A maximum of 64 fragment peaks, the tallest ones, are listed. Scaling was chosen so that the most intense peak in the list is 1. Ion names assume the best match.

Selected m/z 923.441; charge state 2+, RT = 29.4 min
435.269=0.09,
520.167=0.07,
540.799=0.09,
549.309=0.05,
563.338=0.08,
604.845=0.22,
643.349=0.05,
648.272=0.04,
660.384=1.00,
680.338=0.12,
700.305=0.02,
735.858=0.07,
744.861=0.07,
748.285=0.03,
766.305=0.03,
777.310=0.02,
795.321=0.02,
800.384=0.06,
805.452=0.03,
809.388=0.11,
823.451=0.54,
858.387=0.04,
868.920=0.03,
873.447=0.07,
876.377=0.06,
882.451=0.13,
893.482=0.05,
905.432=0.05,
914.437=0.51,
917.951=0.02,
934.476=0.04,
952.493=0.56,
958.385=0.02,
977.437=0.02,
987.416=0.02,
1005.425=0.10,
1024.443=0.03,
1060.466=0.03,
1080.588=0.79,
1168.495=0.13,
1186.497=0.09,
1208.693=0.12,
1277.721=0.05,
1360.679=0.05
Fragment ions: 435.269 is y3, 540.799 is y9++, 549.309 is int. KKEY, 563.338 is y5, 604.845 is y10++, 643.349 is y6-NH3, 660.384 is y6, 680.338 is y11++, 735.858 is y12-H2O++, 744.861 is y12++, 748.285 is b6-H2O, 766.305 is b6, 800.384 is y13-H2O++, 809.388 is y13++, 823.451 is y7, 876.377 is b7-H2O, 914.437 is parent-H2O++, 934.476 is y8-H2O, 952.493 is y8, 1005.425 is b8-H2O, 1080.588 is y9, 1168.495 is b9-H2O, 1186.497 is b9, 1208.693 is y10
Peptide matches:
#1 EVEEC(+47.98)KKEYPGAFIR: 0.90
Mods: trioxidation on C5 | Chemical formula: C80H124N20O28S | Monoisotopic mass: 1844.8615 Da | Backbone bonds with an ion: 10 of 14

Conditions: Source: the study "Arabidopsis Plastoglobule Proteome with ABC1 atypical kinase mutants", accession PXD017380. Organism of origin: Arabidopsis thaliana. Experimental condition: strain: Col-0; time: 2.5 weeks growth; medium: soil, 16 hour photoperiod. Protein cleavage by trypsin. Instrument for these spectra: Q Exactive.